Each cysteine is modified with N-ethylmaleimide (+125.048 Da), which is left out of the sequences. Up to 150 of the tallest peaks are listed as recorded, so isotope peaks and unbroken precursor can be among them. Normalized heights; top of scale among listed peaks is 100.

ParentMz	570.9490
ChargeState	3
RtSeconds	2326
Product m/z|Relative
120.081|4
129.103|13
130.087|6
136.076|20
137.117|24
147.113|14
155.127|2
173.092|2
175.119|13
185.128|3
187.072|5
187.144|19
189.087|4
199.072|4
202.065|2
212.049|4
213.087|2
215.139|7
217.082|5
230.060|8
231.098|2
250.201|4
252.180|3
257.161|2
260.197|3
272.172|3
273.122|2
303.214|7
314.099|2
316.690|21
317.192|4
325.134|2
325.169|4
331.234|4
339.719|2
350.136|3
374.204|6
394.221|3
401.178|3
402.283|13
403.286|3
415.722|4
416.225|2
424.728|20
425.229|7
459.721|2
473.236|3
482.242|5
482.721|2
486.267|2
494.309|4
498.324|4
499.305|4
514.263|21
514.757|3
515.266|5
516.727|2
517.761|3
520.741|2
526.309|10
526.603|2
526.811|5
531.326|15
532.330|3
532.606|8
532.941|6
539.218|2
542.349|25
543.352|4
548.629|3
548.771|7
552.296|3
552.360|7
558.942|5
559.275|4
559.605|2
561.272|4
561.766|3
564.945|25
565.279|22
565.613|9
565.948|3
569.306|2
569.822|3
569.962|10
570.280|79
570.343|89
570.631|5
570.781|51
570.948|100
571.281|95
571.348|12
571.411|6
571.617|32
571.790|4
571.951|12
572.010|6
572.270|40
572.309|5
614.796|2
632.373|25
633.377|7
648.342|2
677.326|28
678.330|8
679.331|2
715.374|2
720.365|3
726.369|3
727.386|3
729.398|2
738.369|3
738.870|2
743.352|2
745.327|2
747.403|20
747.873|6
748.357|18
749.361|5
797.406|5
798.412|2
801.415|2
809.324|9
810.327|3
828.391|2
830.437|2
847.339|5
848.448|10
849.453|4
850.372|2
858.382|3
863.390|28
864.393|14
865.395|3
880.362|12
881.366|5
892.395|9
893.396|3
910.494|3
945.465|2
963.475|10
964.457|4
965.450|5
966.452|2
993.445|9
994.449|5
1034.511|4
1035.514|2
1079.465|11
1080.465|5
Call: DRELYADTDTEVKR
Posterior probability: 99%
Not ruled out: none in contention
Formula: C71H115N21O28 | Calculated monoisotopic mass: 1709.8220 Da | Matched intensity: 52% | Backbone bonds with an ion: 12 of 13 | Taxon: Drosophila melanogaster | Measured neutral mass: 1709.825 Da | Stretches of unproven order: R2-E3
Annotation: 570.95 = prec+++; 571.28 = prec+++ 13C; 571.62 = prec+++ 13C2; 863.39 = b7+; 677.33 = b5+; 564.95 = prec-H2O+++; 632.37 = y5+; 565.28 = prec-H2O+++ 13C; 514.26 = b4+; 316.69 = y5++; 424.73 = y7++; 136.08 = immonium Y; 747.40 = y6+; 748.36 = b6+; 531.33 = y4+; 864.39 = b7+ 13C; 402.28 = y3+; 175.12 = y1+; 571.95 = prec+++ 13C3; 1079.47 = b9+; 848.45 = y7+; 963.48 = y8+; 565.61 = prec-H2O+++ 13C2; 532.61 = y13+++; 678.33 = b5+ 13C; 425.23 = y7++ 13C; 633.38 = y5+ 13C; 303.21 = y2+; 374.20 = y6++; 532.94 = y13+++ 13C; 217.08 = int(DT); 187.07 = int(AD); 749.36 = b6+ 13C; 482.24 = y8++; 1080.47 = b9+ 13C; 515.27 = b4+ 13C; 415.72 = y7-H2O++; 1034.51 = y9+; 317.19 = y5++ 13C; 849.45 = y7+ 13C; 189.09 = int(DT-CO); 199.07 = int(DT-H2O); 865.40 = b7+ 13C2; 517.76 = y9++; 720.37 = a6+; 532.33 = y4+ 13C; 350.14 = int(YAD); 473.24 = y8-H2O++; 401.18 = b3+; 565.95 = prec-H2O+++ 13C3; 403.29 = y3+ 13C; 213.09 = int(TE-H2O); 830.44 = y7-H2O+; 482.72 = b8++; 257.16 = y4-H2O++; 416.23 = y7-H2O++ 13C; 945.47 = y8-H2O+; 1035.51 = y9+ 13C; 679.33 = b5+ 13C2; 231.10 = int(TE); 486.27 = a4+

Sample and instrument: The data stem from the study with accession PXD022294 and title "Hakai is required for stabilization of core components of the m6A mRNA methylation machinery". The biological source of the sample is Drosophila melanogaster. Digestion: trypsin. MS instrument: Q Exactive Plus | fragmentation: HCD.